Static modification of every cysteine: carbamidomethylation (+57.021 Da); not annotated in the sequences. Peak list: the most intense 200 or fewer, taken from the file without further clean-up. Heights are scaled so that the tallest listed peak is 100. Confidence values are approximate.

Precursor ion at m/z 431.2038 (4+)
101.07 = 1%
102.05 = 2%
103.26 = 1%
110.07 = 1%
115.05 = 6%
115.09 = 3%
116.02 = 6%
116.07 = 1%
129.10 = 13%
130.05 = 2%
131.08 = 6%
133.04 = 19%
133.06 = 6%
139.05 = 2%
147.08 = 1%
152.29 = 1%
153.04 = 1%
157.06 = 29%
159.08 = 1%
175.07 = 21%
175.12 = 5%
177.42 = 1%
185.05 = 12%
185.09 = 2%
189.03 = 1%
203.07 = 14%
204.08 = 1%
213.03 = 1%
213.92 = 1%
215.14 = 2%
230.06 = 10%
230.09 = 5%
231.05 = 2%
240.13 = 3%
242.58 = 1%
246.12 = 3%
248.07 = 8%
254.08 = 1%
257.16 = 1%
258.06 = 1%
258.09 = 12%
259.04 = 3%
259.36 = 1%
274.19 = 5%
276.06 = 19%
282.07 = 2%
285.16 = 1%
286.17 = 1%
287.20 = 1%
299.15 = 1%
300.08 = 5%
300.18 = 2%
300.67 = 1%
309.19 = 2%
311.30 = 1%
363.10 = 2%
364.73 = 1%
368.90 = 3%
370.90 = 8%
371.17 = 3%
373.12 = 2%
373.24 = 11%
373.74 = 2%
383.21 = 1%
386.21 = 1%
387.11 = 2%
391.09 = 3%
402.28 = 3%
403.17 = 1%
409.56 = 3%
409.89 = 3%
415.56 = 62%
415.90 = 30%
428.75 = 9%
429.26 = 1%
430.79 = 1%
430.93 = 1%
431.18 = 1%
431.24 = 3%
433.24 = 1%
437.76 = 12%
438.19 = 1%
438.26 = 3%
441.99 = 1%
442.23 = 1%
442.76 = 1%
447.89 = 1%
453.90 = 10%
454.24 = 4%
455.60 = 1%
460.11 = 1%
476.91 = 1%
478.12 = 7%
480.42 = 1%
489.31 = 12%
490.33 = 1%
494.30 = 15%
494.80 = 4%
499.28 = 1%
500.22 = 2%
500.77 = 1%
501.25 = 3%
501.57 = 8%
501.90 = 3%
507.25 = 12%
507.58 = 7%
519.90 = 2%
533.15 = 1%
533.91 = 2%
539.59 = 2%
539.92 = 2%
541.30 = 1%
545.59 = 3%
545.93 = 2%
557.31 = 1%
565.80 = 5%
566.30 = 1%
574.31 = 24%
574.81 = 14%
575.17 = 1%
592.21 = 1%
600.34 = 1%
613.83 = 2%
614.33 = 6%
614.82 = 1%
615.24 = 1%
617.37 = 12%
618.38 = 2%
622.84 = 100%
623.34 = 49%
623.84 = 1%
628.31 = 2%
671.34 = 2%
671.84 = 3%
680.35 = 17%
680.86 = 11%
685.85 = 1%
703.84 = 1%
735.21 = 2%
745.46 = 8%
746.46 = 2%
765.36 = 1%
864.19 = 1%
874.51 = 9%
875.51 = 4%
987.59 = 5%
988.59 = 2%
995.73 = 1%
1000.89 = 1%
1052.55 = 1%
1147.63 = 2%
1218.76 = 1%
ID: SDCDPCIEKQSKVR, probability 99%
Modifications: only the fixed ones
Molecular formula: C68H116N22O26S2
Calculated mass: 1720.7873 Da
Precursor mass error: -0.7 ppm
Bond coverage: 13 of 13
Taxon: Homo sapiens
Observed mass: 1720.786 Da
Peaks accounted for: y10++ = 622.84, y10+++ = 415.56, y10++ iso1 = 623.34, y10+++ iso1 = 415.90, y9++ = 574.31, a2 = 175.07, int(DC) = 276.06, imm(C(cam)) = 133.04, y11++ = 680.35, y8++ = 494.30, b2 = 203.07, y9++ iso1 = 574.81, y7++ = 437.76, b2-H2O = 185.05, y4 = 489.31, y12+++ = 507.25, y5 = 617.37, int(PC) = 258.09, y6++ = 373.24, y11++ iso1 = 680.86, y11+++ = 453.90, y7 = 874.51, y7-H2O++ = 428.75, int(DC-CO) = 248.07, y6 = 745.46, y12+++ iso1 = 507.58, b4 = 478.12, y10-NH3++ = 614.33, y8 = 987.59, y1 = 175.12, int(PC-CO) = 230.09, y2 = 274.19, y9-NH3++ = 565.80, y11+++ iso1 = 454.24, y8++ iso1 = 494.80, y7 iso1 = 875.51, int(PCI) = 371.17, y7++ iso1 = 438.26, int(DCD) = 391.09, y13+++ = 545.59, y11-NH3++ = 671.84, y3 = 402.28, y11-H2O++ = 671.34, y8 iso1 = 988.59, int(PCIE) = 500.22, int(PCIEK) = 628.31, y5 iso1 = 618.38, int(CDP) = 373.12, b3 = 363.10, y13+++ iso1 = 545.93, y10-H2O++ = 613.83, y6++ iso1 = 373.74, y5++ = 309.19, imm(E) = 102.05, y5-H2O++ = 300.18, y6 iso1 = 746.46, y5-NH3 = 600.34, y7-H2O++ iso1 = 429.26, y5-NH3++ = 300.67, b4-H2O = 460.11, y9+++ = 383.21, imm(Q) = 101.07, int(IEKQ) = 499.28

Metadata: Sample: Homo sapiens. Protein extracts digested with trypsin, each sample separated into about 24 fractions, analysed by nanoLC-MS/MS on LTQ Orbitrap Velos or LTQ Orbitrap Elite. Fragmentation type: HCD.